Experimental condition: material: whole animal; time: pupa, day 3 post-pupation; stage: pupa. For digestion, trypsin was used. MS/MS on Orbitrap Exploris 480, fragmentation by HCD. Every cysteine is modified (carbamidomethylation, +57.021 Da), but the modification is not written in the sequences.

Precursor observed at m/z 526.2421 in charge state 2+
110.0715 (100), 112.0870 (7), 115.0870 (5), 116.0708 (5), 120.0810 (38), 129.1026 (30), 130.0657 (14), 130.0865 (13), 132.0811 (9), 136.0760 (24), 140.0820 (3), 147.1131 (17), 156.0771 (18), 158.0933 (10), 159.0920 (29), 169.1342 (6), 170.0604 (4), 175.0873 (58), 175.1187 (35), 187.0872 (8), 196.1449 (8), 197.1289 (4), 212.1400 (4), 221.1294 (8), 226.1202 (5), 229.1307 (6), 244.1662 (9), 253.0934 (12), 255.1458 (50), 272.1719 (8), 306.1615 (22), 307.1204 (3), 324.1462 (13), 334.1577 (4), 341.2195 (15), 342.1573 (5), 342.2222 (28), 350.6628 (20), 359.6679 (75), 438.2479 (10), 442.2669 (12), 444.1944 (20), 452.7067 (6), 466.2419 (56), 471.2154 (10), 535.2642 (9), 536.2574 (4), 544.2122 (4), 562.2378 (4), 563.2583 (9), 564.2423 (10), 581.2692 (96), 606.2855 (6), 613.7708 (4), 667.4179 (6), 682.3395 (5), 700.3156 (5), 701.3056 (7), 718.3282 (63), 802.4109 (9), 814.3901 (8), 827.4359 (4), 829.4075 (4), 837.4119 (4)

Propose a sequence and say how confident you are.
- FWHN[Deamidated]GYAR - 0.99

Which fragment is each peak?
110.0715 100 imm(H)
112.0870 7 imm(R-NH3)
115.0870 5 ?
116.0708 5 ?
120.0810 38 imm(F)
129.1026 30 ?
130.0657 14 ?
130.0865 13 ?
132.0811 9 ?
136.0760 24 imm(Y)
140.0820 3 ?
147.1131 17 ?
156.0771 18 ?
158.0933 10 y1-NH3
159.0920 29 imm(W)
169.1342 6 ?
170.0604 4 ?
175.0873 58 ?
175.1187 35 y1
187.0872 8 ?
196.1449 8 ?
197.1289 4 ?
212.1400 4 ?
221.1294 8 ?
226.1202 5 ?
229.1307 6 y2-NH3
244.1662 9 ?
253.0934 12 int(HN[Deamidated])
255.1458 50 ?
272.1719 8 ?
306.1615 22 a2
307.1204 3 ?
324.1462 13 int(WH)
334.1577 4 b2
341.2195 15 ?
342.1573 5 ?
342.2222 28 ?
350.6628 20 ?
359.6679 75 y6++
438.2479 10 ?
442.2669 12 ?
444.1944 20 y7-NH3++
452.7067 6 y7++
466.2419 56 y4
471.2154 10 b3
535.2642 9 ?
536.2574 4 ?
544.2122 4 ?
562.2378 4 ?
563.2583 9 ?
564.2423 10 y5-NH3
581.2692 96 y5
606.2855 6 ?
613.7708 4 ?
667.4179 6 ?
682.3395 5 ?
700.3156 5 ?
701.3056 7 y6-NH3
718.3282 63 y6
802.4109 9 ?
814.3901 8 ?
827.4359 4 ?
829.4075 4 ?
837.4119 4 ?

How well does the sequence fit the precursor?
The m/z should be 526.2409 in theory, so the error is +2.4 ppm.

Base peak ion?
m/z 110.0715, ion imm(H), the immonium ion of histidine.

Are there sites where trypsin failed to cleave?
No missed sites.

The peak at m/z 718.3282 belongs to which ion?
m/z 718.3282, ion y6, the last 6 residues (HNGYAR), charge 1+.